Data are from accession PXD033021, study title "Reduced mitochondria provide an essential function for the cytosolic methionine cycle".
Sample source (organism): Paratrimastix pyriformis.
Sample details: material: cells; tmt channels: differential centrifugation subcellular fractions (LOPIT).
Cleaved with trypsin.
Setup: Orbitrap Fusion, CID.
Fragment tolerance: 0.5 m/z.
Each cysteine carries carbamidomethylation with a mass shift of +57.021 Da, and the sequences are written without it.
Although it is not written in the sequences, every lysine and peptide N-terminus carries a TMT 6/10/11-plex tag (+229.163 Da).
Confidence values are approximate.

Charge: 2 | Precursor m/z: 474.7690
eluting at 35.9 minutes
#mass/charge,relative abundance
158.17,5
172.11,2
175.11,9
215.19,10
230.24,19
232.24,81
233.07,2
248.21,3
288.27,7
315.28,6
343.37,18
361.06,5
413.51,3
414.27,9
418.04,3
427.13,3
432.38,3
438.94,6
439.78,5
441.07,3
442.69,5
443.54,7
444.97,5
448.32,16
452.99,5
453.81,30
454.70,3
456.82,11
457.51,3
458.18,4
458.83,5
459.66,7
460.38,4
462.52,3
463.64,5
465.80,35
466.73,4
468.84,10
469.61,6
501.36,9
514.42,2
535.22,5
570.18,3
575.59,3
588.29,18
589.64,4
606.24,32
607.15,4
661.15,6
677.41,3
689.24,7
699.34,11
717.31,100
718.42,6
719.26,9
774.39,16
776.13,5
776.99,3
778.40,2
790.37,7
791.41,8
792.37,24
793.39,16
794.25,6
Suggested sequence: IASSEGR (confidence 99%)
PTMs: only the fixed ones
Monoisotopic mass: 947.5239 Da
Explained intensity: 57%
Cleavages seen: 5 of 6
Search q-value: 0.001
Protein match: Nucleolin S homeolog (PAPYR_8034, A0ABQ8UBH7)
Protein positions: 200-206
Protein's organism: Paratrimastix pyriformis
Residues the ladder does not order: S4-E5
Annotated peaks: 175.11: y1 | 232.24: y2 | 448.32: y4 | 535.22: y5 | 606.24: y6 | 343.37: b1 | 414.27: b2 | 501.36: b3 | 717.31: b5 | 774.39: b6 | 158.17: y1-NH3 | 215.19: y2-NH3 | 699.34: b5-H2O | 315.28: a1 | 588.29: b4 or y6-H2O | 465.80: prec-H2O 2+ | 607.15: y6 isotope | 718.42: b5 isotope